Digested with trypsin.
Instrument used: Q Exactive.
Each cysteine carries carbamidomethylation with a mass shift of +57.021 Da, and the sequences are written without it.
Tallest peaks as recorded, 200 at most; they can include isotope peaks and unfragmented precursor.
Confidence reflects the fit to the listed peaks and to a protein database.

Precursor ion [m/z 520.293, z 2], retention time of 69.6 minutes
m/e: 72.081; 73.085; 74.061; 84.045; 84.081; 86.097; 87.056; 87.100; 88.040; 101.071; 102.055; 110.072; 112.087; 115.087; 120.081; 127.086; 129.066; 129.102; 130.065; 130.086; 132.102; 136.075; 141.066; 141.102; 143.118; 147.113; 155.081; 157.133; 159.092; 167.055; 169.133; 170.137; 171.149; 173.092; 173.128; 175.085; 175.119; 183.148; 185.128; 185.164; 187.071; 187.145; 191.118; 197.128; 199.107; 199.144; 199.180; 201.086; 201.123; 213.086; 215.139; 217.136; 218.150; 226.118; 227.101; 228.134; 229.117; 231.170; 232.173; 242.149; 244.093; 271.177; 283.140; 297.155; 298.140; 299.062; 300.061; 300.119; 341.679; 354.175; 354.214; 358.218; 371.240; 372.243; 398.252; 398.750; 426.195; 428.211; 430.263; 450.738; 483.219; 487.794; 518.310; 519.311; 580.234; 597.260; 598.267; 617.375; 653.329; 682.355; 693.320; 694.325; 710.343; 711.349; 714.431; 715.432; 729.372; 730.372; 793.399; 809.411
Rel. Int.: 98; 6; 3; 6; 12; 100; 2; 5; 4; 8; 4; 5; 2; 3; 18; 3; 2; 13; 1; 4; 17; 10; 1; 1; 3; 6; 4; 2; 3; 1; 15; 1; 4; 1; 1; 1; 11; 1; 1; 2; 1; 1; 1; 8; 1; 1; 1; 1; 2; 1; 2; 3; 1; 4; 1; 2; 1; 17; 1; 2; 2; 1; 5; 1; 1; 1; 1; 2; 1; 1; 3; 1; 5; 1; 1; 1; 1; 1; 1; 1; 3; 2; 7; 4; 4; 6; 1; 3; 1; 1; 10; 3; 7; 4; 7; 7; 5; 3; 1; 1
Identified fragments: 72.081 [imm. V], 73.085 [imm. V isotope], 84.045 [imm. E-H2O], 86.097 [imm. L/I], 87.056 [imm. N], 87.100 [imm. L/I isotope], 101.071 [imm. Q], 102.055 [imm. E], 127.086 [a2], 132.102 [y1], 155.081 [b2], 171.149 [internal VV-CO], 173.092 [internal AE-CO], 199.144 [internal VV], 201.086 [internal AE], 226.118 [internal PQ], 228.134 [internal NI], 231.170 [y2], 232.173 [y2 isotope], 244.093 [internal EN], 283.140 [b3], 297.155 [internal PQA], 354.175 [b4], 426.195 [internal PQAE], 428.211 [internal AENI], 483.219 [b5], 580.234 [b6-NH3], 597.260 [b6], 598.267 [b6 isotope], 682.355 [a7], 693.320 [b7-NH3], 694.325 [b7-NH3 isotope], 710.343 [b7], 711.349 [b7 isotope], 809.411 [b8]
Call: GPQAENIVVL
Probability: 99%
Mods: none
Chemical formula: C46H78N12O15
Explained intensity: 61%
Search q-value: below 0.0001
Order not fixed by the main ion series: G1-P2